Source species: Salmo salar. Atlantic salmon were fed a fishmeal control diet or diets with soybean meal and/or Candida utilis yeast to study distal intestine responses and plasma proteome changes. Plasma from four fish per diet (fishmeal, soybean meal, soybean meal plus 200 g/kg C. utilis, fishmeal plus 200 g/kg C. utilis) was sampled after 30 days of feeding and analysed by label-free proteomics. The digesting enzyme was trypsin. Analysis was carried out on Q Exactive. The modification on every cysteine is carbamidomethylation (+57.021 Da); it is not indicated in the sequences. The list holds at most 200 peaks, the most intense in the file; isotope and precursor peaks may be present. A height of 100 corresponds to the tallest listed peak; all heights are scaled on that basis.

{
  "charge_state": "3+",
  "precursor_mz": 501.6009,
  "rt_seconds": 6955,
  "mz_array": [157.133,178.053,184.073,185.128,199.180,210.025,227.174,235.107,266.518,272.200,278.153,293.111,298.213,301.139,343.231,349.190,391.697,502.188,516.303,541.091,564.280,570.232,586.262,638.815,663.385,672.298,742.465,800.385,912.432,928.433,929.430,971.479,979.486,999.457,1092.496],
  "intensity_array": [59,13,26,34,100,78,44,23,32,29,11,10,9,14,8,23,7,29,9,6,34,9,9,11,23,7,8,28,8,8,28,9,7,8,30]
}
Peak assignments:
199.180,a2
227.174,b2
278.153,y2
298.213,b3
349.190,y3
564.280,y5
638.815,y11++
929.430,y8
1092.496,y9
Putative IDs:
#1 LLALYETISQAMK + a sodium ion in place of a proton (+21.982 Da) (site open) (confidence 0.90)
Precursor neutral mass: 1501.781 Da